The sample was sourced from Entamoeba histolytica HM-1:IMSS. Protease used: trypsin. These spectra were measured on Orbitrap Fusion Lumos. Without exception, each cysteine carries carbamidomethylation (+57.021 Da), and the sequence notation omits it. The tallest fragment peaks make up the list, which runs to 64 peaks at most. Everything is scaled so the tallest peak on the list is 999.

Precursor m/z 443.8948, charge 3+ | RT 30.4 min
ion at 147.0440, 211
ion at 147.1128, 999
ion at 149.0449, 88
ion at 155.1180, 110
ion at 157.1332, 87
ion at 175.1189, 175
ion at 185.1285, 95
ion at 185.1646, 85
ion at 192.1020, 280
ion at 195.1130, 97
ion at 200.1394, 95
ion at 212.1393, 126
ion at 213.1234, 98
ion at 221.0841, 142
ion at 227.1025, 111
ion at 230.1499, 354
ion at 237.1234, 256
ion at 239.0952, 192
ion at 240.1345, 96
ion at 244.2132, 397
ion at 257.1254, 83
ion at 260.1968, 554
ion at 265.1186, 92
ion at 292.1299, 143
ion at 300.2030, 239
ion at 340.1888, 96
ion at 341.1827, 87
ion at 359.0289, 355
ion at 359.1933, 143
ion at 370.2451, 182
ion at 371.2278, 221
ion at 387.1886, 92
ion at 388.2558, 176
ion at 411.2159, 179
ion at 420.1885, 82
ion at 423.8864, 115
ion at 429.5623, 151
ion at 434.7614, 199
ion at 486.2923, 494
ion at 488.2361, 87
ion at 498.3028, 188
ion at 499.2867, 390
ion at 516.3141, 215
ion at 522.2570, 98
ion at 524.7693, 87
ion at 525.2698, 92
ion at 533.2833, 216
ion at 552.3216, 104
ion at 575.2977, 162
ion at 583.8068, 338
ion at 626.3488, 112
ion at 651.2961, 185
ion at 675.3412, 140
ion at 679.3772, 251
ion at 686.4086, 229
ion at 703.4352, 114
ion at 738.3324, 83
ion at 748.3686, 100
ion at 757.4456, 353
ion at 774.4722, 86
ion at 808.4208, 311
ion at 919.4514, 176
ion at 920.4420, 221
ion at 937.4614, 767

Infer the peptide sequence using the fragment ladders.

The precursor sits at m/z 443.8948 with charge 3+, so the neutral mass is 1328.663 Da.

y ions, from the C-terminus, starting at water plus a proton (19.018):
y1 147.1128: +128.0950 = K
y2 260.1968: +113.0840 = L/I
y3 388.2558: +128.0590 = Q
y4 516.3141: +128.0583 = Q
y5 679.3772: +163.0631 = Y
y6 808.4208: +129.0436 = E
y7 937.4614: +129.0406 = E
From the last y ion to the whole peptide (MH+): 392.21 = an unread stretch

The b series is read from the N-terminus and starts from a proton (1.007):
b2 265.1186: +264.1113 = possibly T + Y
b4 522.2570: +257.1384 = possibly E + K, or R + T
b5 651.2961: +129.0391 = E

The complement of y 937.4614 lies 128.10 from b 265.1186: K

Partial sequence: [264.1113]KEEYQQLK. L is written for L/I.

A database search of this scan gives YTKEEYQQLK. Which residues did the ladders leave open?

YT accounts for the 264.1113 gap (calc. 264.111).
Peptide mass: 1328.661 Da (calculated).

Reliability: almost certain
Peak identities:
| m/z | ion |
|---|---|
| 147.1128 | y1 |
| 212.1393 | int(TK-H2O) |
| 230.1499 | int(TK) |
| 237.1234 | a2 |
| 257.1254 | int(QQ) |
| 260.1968 | y2 |
| 265.1186 | b2 |
| 292.1299 | int(YQ) |
| 340.1888 | y5++ |
| 341.1827 | int(TKE-H2O) |
| 359.1933 | int(TKE) |
| 370.2451 | y3-H2O |
| 371.2278 | y3-NH3 |
| 387.1886 | int(KEE) |
| 388.2558 | y3 |
| 420.1885 | int(YQQ) |
| 488.2361 | int(TKEE) |
| 498.3028 | y4-H2O |
| 499.2867 | y4-NH3 |
| 516.3141 | y4 |
| 522.2570 | b4 |
| 524.7693 | y8-NH3++ |
| 525.2698 | y8-NH3++ M+1 |
| 533.2833 | y8++ |
| 575.2977 | y9-NH3++ |
| 583.8068 | y9++ |
| 651.2961 | b5 |
| 679.3772 | y5 |
| 808.4208 | y6 |
| 919.4514 | y7-H2O |
| 920.4420 | y7-NH3 |
| 937.4614 | y7 |